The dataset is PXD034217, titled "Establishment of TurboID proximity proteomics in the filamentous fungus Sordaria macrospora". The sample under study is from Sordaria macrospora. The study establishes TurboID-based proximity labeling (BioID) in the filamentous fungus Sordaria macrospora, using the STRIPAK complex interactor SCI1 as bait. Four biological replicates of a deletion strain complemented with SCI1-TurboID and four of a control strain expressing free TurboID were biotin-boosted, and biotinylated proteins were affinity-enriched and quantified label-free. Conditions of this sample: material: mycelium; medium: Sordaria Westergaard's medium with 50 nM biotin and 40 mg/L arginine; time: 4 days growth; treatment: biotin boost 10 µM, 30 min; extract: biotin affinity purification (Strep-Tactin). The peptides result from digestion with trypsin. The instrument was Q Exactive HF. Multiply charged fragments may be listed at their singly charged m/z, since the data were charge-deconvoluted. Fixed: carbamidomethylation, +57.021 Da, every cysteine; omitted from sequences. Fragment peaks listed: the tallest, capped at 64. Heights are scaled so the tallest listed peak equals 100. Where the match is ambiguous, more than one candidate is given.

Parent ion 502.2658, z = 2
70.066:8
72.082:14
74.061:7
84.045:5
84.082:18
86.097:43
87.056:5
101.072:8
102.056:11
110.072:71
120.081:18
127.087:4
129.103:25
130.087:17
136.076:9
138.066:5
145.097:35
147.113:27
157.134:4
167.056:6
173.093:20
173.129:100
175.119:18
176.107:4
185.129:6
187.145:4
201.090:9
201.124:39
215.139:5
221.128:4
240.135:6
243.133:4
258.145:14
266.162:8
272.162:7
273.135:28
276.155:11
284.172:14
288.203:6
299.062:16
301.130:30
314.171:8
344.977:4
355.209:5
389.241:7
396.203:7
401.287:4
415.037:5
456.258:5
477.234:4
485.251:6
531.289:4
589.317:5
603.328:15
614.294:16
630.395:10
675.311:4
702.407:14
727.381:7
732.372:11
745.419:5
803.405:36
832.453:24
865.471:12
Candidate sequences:
#1 SLAEFTAHK 99%
PTMs: none
Elemental formula: C45H70N12O14
Theoretical neutral mass: 1002.5134 Da
Bonds covered: 7 of 8
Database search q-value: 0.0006
Source protein: Coatomer subunit beta (SMACR_07343, A0A8S8ZH61)
Position in protein: 630-638
Precursor neutral mass: 1002.517 Da
Stretches of unproven order: S1-L2
Assignments:
147.113  y1
284.172  y2
355.209  y3
456.258  y4
603.328  y5
732.372  y6
803.405  y7
201.124  b2
272.162  b3
129.103  y1-H2O
130.087  y1-NH3
266.162  y2-H2O
173.129  a2
145.097  internal TA-CO
157.134  internal LA-CO
173.093  internal TA
185.129  internal LA
201.090  internal AE
314.171  internal LAE
74.061  imm(T)
84.045  imm(E-H2O)
84.082  imm(K-NH3)
86.097  imm(L/I)
102.056  imm(E)
110.072  imm(H)
120.081  imm(F)